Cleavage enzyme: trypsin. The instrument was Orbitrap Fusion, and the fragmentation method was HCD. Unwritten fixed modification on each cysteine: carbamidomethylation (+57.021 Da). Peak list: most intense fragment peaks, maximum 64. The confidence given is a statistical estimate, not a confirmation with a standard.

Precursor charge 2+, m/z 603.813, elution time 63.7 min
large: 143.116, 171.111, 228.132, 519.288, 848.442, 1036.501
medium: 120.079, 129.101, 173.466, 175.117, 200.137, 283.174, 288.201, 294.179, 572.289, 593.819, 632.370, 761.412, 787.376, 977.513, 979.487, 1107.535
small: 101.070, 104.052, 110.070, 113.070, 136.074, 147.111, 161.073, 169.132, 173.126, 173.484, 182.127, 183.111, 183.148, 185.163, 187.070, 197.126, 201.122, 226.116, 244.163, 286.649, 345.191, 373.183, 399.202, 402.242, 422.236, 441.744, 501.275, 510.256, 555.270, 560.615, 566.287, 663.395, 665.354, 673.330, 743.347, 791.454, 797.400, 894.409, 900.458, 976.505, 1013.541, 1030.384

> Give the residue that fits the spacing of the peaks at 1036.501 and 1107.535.
Observed 71.034, residue mass 71.037, matched to alanine (A).

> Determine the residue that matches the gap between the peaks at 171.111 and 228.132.
Between the peaks lies a gap of 57.021, matching glycine (G), for which the residue mass is 57.021.

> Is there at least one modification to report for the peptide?
No modification to report.

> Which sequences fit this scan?
VAGMSELPGAFK (99%)

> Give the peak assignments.
imm M 104.052; imm F 120.079; y1-H2O 129.101; a2 143.116; y1 147.111; b2 171.111; a3 200.137; PGA internal 226.116; b3 228.132; y2 294.179; PGAF internal 373.183; y4 422.236; y5 519.288; y6 632.370; y7 761.412; y8 848.442; y9 979.487; y10 1036.501; y11 1107.535

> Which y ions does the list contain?
y1, y2, y4, y5, y6, y7, y8, y9, y10 and y11.